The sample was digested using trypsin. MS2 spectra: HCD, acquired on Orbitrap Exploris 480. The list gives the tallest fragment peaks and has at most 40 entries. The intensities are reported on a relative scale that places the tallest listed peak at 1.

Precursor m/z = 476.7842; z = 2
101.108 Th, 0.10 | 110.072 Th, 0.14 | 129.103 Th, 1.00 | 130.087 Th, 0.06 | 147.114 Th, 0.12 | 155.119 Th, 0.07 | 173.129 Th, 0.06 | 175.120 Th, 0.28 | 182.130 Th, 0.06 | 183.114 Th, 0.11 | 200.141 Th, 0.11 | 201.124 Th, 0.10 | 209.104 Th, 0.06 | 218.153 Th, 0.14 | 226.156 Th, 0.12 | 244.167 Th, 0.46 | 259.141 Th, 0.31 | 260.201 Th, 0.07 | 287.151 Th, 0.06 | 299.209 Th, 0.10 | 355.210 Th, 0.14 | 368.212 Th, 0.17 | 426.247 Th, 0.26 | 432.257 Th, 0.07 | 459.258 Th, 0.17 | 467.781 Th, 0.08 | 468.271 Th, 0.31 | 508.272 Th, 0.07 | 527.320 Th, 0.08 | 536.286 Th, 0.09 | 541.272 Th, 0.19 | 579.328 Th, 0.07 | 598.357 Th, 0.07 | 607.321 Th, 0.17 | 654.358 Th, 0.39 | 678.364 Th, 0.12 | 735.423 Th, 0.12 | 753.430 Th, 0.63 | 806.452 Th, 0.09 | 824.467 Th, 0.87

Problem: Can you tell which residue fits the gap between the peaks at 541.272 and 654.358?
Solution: The distance between the peaks is 113.086, which fits the residue mass of leucine or isoleucine (L/I), 113.084.

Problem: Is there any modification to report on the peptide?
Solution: The answer is no.

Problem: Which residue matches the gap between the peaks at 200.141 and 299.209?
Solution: The two peaks differ by 99.068; this matches valine (V), residue mass 99.068.

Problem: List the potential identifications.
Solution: KAVIDAHAK 99%

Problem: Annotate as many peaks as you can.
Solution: y1 147.114 | y2 218.153 | y3 355.210 | y4 426.247 | y5 541.272 | y6 654.358 | y7 753.430 | y8 824.467 | b2 200.141 | b3 299.209 | b5 527.320 | b6 598.357 | b7 735.423 | b7++ 368.212 | b8 806.452 | y1-H2O 129.103 | y1-NH3 130.087 | y2-NH3 201.124 | b2-H2O 182.130 | b2-NH3 183.114 | a1 101.108 | precursor-H2O++ 467.781 | precursor-NH3++ 468.271 | AH internal 209.104 | imm. H 110.072

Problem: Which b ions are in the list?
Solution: b2, b3, b5, b6, b7 and b8.

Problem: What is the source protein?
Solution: Small ribosomal subunit protein uS15 (rpsO, Q72ER5, Nitratidesulfovibrio vulgaris), residues 9 to 17.

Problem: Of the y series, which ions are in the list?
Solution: y1, y2, y3, y4, y5, y6, y7 and y8.